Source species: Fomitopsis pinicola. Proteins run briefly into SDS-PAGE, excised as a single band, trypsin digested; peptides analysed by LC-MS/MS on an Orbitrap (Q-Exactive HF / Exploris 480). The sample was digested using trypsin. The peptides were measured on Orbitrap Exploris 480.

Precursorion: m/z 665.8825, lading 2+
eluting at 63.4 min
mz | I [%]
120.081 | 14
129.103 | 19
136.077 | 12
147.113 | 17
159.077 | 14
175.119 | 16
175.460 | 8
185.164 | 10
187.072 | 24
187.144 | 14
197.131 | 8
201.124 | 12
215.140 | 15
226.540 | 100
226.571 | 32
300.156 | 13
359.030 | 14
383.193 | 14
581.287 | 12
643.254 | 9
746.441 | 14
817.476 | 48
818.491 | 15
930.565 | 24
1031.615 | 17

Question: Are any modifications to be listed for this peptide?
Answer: No, there is none to report.

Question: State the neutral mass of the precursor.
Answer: Mass (neutral) 1329.750 Da, computed as (m/z − 1.00728) × 2.

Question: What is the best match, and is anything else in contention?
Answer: GELTLAQATSIVK
Match confidence: 99%
Runners-up: none

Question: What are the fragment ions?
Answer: {"y1": 147.113, "y7": 746.441, "y8": 817.476, "y9": 930.565, "y10": 1031.615, "b2": 187.072, "b3": 300.156, "y1-H2O": 129.103, "b4-H2O": 383.193, "a2": 159.077}

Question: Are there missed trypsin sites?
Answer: None.

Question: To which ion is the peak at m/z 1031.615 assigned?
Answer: The peak at m/z 1031.615 comes from y10, that is, the last 10 residues (TLAQATSIVK), charge 1+.

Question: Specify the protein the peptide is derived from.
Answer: Amidohydrolase-related domain-containing protein (FOMPIDRAFT_1062698, S8DWF2, Fomitopsis schrenkii), residues 382 to 394.